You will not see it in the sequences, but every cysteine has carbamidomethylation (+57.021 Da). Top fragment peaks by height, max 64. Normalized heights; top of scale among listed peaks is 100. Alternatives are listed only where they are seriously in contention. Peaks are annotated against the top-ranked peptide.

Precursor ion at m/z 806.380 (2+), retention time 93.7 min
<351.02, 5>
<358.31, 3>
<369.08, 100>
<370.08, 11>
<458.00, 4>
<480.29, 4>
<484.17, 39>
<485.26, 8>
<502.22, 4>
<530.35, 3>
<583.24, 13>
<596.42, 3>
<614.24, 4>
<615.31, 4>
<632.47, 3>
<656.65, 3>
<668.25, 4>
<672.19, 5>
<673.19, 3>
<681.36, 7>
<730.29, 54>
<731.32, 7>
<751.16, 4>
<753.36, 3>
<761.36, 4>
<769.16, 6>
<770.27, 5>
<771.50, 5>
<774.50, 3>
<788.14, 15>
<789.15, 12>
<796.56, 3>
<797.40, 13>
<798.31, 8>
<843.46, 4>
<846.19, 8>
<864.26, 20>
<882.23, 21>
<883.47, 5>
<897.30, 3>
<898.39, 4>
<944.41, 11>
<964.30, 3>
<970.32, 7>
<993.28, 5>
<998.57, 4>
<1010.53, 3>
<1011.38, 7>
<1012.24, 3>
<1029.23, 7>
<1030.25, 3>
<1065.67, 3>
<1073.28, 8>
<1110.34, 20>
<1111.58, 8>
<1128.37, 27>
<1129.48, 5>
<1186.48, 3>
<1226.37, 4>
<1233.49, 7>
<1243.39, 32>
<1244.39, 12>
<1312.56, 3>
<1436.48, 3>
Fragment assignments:
ion	m/z
y3	369.08
y3 isotope	370.08
y4	484.17
y4 isotope	485.26
y5	583.24
b5	668.25
y11(2+)	681.36
y6	730.29
y6 isotope	731.32
b6-H2O	751.16
b6	769.16
precursor-H2O(2+)	797.40
y7	843.46
b7-H2O	864.26
b7	882.23
y8	944.41
b8-H2O	1011.38
b8	1029.23
b8 isotope	1030.25
b9-H2O	1110.34
b9	1128.37
b9 isotope	1129.48
b10-NH3	1226.37
y10	1233.49
b10	1243.39
b10 isotope	1244.39
Sequence: SYQCETIFVDPPR (high)
Mods: only the fixed ones | Chemical formula: C71H106N18O23S | Theoretical neutral mass: 1610.7399 Da | Explained intensity: 71% | Cleavages seen: 8 of 12 | From protein: tRNA/tmRNA (uracil-C(5))-methyltransferase (trmA, Q8X723) | Protein's organism: Escherichia coli

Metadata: In terms of species, the sample is from Escherichia coli. Experimental condition: material: cells. Proteolysis was carried out with trypsin. Spectra were recorded on LTQ Orbitrap Elite using CID fragmentation. Low-resolution MS/MS; allow 0.5 m/z on fragment masses.